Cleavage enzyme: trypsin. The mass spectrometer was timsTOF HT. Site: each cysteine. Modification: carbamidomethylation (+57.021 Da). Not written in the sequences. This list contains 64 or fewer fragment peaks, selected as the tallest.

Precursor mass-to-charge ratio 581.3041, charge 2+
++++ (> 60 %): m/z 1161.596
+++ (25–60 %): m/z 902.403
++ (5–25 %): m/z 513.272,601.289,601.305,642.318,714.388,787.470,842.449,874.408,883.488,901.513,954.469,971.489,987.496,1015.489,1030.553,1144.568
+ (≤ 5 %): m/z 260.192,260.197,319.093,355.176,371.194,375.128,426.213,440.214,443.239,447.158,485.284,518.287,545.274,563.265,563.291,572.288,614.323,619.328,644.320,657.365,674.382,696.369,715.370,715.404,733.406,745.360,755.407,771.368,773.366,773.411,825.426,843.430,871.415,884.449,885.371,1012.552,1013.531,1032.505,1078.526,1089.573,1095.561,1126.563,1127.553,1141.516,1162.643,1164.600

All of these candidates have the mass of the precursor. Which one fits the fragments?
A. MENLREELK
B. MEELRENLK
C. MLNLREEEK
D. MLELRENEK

A. The b and y ion matches total 10 for A, 5 for B, 2 for C and 2 for D.

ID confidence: 0.99
Peak annotations: y2 +LK at 260.197 | y4 +EE at 518.287 | y5 +R at 674.382 | y6 +L at 787.470 | y7 +N at 901.513 | y8 +E at 1030.553 | b5 at 644.320 | b6 +E at 773.366 | b7 +E at 902.403 | b8 +L at 1015.489 | y5-NH3 at 657.365 | y8-H2O at 1012.552 | y8-NH3 at 1013.531 | b7-NH3 at 885.371 | a7 at 874.408 | a8 at 987.496 | prec-H2O²⁺ at 572.288 | prec at 1161.596